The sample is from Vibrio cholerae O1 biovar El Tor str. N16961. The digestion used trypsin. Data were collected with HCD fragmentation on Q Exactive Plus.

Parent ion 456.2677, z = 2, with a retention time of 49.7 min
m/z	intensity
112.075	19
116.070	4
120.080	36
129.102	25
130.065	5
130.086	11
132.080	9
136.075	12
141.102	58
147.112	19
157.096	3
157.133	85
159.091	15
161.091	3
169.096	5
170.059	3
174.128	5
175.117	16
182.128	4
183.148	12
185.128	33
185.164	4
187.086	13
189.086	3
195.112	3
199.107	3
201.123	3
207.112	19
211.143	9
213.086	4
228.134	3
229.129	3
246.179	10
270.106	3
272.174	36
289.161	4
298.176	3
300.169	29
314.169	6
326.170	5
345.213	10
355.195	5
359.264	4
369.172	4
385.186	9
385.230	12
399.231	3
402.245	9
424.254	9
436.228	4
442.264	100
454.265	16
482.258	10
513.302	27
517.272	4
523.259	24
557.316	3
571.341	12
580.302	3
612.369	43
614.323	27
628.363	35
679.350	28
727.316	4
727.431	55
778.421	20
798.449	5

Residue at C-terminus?
It is lysine (K).

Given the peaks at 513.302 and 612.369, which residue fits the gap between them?
Taking the difference yields 99.067, in agreement with valine (V), residue mass 99.068.

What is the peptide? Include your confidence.
LWVAPPTK
Probability correct: 90%

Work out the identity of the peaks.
[(147.112, "y1"), (345.213, "y3"), (442.264, "y4"), (513.302, "y5"), (612.369, "y6"), (798.449, "y7"), (300.169, "b2"), (129.102, "y1-H2O"), (130.086, "y1-NH3"), (424.254, "y4-H2O"), (298.176, "y6-NH3²⁺"), (272.174, "a2"), (159.091, "imm W")]